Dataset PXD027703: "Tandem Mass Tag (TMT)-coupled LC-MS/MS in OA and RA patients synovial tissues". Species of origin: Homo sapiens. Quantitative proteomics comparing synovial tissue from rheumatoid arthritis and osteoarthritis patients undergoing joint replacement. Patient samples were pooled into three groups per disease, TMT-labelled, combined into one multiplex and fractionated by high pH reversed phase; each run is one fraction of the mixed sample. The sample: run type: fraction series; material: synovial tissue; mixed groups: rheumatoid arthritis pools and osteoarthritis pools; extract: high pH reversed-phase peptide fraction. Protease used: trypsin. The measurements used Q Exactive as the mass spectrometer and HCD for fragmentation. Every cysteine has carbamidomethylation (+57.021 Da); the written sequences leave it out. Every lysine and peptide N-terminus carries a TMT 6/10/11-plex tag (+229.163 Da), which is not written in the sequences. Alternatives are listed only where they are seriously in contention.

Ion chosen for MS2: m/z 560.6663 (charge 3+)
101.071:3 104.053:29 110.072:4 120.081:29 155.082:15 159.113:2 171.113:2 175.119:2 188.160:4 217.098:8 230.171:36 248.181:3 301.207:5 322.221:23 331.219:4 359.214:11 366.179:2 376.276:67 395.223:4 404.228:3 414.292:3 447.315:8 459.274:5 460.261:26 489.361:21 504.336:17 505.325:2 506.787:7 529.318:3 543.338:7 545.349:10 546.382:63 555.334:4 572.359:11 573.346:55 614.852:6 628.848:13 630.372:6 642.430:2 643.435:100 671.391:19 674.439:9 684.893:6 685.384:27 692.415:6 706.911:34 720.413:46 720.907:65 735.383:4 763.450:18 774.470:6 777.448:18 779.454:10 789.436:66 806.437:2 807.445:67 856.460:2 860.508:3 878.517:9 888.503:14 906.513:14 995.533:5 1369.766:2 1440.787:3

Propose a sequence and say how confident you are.
ETLFSVMPGLK (near certain, 99%)

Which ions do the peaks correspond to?
376.276 (y1); 489.361 (y2); 546.382 (y3); 643.435 (y4); 322.221 (y4²⁺); 774.470 (y5); 359.214 (b1); 460.261 (b2); 573.346 (b3); 720.413 (b4); 807.445 (b5); 906.513 (b6); 555.334 (b3-H2O); 789.436 (b5-H2O); 888.503 (b6-H2O); 331.219 (a1); 545.349 (a3); 692.415 (a4); 779.454 (a5); 878.517 (a6); 155.082 (internal-PG); 171.113 (internal-GL); 104.053 (M immonium); 120.081 (F immonium); 230.171 (tag ion)

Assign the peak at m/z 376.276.
Assignment for m/z 376.276: y1, i.e. the last residue (K), charge 1+.

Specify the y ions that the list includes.
y1, y2, y3, y4 and y5.

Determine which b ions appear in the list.
b1, b2, b3, b4, b5 and b6.

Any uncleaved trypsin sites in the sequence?
No, none.